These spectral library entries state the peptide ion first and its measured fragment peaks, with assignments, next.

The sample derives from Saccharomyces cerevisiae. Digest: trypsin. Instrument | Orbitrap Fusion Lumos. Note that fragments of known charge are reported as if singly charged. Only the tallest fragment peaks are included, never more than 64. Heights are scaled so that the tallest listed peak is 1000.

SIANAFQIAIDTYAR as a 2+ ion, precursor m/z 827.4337
183.150: 121; 186.087: 120 "int(AN)"; 187.145: 100; 201.123: 324 "b2"
208.763: 91; 211.144: 197; 212.103: 178; 213.087: 142
213.160: 89; 219.114: 102 "int(AF)"; 242.150: 121 "int(QI)"; 254.149: 103 "b3-H2O"
257.125: 245 "int(ANA)"; 272.161: 130 "b3"; 276.135: 260 "int(FQ)"; 290.083: 89
301.394: 100; 310.213: 113; 342.130: 121; 359.193: 371
362.458: 116; 369.179: 121 "b4-NH3"; 389.216: 107 "int(FQI)"; 396.224: 152
413.169: 159; 414.170: 190; 446.742: 118; 457.242: 138 "b5"
473.233: 151; 486.272: 319; 510.268: 243 "y4"; 521.789: 109
583.277: 185; 625.295: 244 "y5"; 667.350: 128; 682.343: 123
696.359: 329; 710.313: 107; 715.271: 97; 718.611: 107
738.374: 299 "y6"; 795.426: 995; 809.416: 886 "y7"; 844.373: 241
894.391: 172; 922.500: 725 "y8"; 931.513: 342; 993.217: 111
1005.559: 624; 1006.759: 105; 1006.937: 122; 1018.552: 151
1030.457: 253; 1033.529: 357 "y9-NH3"; 1050.559: 804 "y9"; 1084.481: 137
1101.499: 357; 1183.526: 127; 1197.629: 1000 "y10"; 1200.559: 138
1251.596: 125; 1268.666: 251 "y11"; 1382.702: 246 "y12"; 1453.740: 178 "y13"
Conf.: secure

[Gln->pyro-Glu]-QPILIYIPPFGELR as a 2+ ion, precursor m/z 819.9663
199.181: 28 "int(IL-CO)"; 206.035: 14; 209.414: 13; 213.971: 13
223.264: 13; 227.175: 22 "int(IL)"; 230.116: 14; 232.576: 13
252.135: 16; 277.155: 18 "int(IY)"; 283.139: 14; 286.141: 14
288.203: 31 "y2"; 294.182: 115 "a3"; 314.115: 14; 322.176: 52 "b3"
340.259: 18 "int(ILI)"; 360.619: 16; 390.241: 18 "int(LIY)"; 407.266: 289 "a4"
408.225: 20 "y7 2+"; 435.261: 368 "b4"; 520.350: 110 "a5"; 544.281: 17 "int(PFGEL)"
548.346: 251 "b5"; 672.624: 17; 711.410: 25 "b6"; 718.386: 27 "y6"
755.413: 33; 797.430: 18 "y7-H2O"; 798.418: 81 "y7-NH3"; 815.443: 1000 "y7"
862.469: 25; 928.527: 194 "y8"; 1091.457: 29; 1091.591: 691 "y9"
1182.458: 25; 1204.676: 136 "y10"; 1243.773: 19; 1358.503: 17
1509.650: 18
Conf.: secure

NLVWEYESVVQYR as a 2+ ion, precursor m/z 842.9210
183.112: 48; 186.123: 28; 187.072: 21; 197.128: 42
200.139: 314 "a2"; 201.123: 31; 216.101: 24; 219.980: 22
228.134: 280 "b2"; 229.093: 37; 229.119: 28; 235.075: 42
244.092: 22; 258.159: 23 "int(VW-CO)"; 268.165: 57; 284.161: 52
286.155: 49 "int(VW)"; 299.102: 23; 310.176: 42 "b3-NH3"; 312.131: 44
312.155: 27; 316.130: 40 "int(WE)"; 326.171: 34; 327.203: 291 "b3"
330.167: 26; 337.186: 21; 338.182: 44 "y2"; 391.234: 46
415.199: 38 "int(VWE)"; 420.155: 29; 425.217: 36; 455.228: 23
458.702: 21; 466.241: 71 "y3"; 513.281: 37 "b4"; 533.241: 54
546.292: 26; 565.310: 89 "y4"; 647.337: 39; 651.346: 31
664.378: 22 "y5"; 717.404: 48; 738.377: 35; 751.410: 196 "y6"
778.730: 21; 862.446: 22 "y7-H2O"; 880.454: 171 "y7"; 885.493: 95
893.404: 23; 939.454: 101; 1004.436: 59 "b8-NH3"; 1004.683: 31
1004.825: 22; 1005.065: 26; 1025.514: 30 "y8-H2O"; 1043.516: 496 "y8"
1154.554: 29 "y9-H2O"; 1171.492: 25; 1172.559: 444 "y9"; 1340.642: 22
1341.613: 21 "y10-NH3"; 1358.639: 1000 "y10"; 1457.708: 244 "y11"; 1468.634: 27
Conf.: secure

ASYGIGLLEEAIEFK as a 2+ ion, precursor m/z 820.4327
182.124: 39; 183.149: 83; 197.129: 45; 204.890: 44
211.144: 89; 213.087: 56; 217.134: 63; 221.092: 47 "int(YG)"
227.141: 40; 228.134: 52 "int(GIG)"; 228.556: 40; 235.109: 42
243.133: 42 "int(LE)"; 245.077: 131; 245.129: 64; 254.115: 71
254.150: 62; 261.090: 94; 277.119: 74 "int(EF)"; 294.181: 136 "y2"
304.129: 65 "b3-H2O"; 306.182: 50; 308.124: 56 "int(SYG)"; 314.170: 47 "int(EAI)"
318.109: 56; 330.130: 53 "int(EEA)"; 336.119: 62; 351.167: 53 "a4"
361.150: 44 "b4-H2O"; 367.198: 79; 379.162: 267 "b4"; 396.177: 191
405.214: 104 "y3-H2O"; 410.043: 53; 423.225: 70 "y3"; 429.995: 48
430.268: 79; 443.214: 62 "int(LEEA)"; 467.212: 75; 480.285: 67
521.239: 60; 607.347: 82 "y5"; 611.280: 60; 613.320: 73
726.407: 103; 736.390: 76 "y6"; 742.363: 60; 769.421: 266
783.424: 59; 865.431: 257 "y7"; 914.367: 76; 978.515: 501 "y8"
1005.139: 63; 1046.572: 78; 1091.592: 146 "y9"; 1148.621: 1000 "y10"
1159.652: 86; 1261.705: 141 "y11"; 1318.725: 233 "y12"
Conf.: secure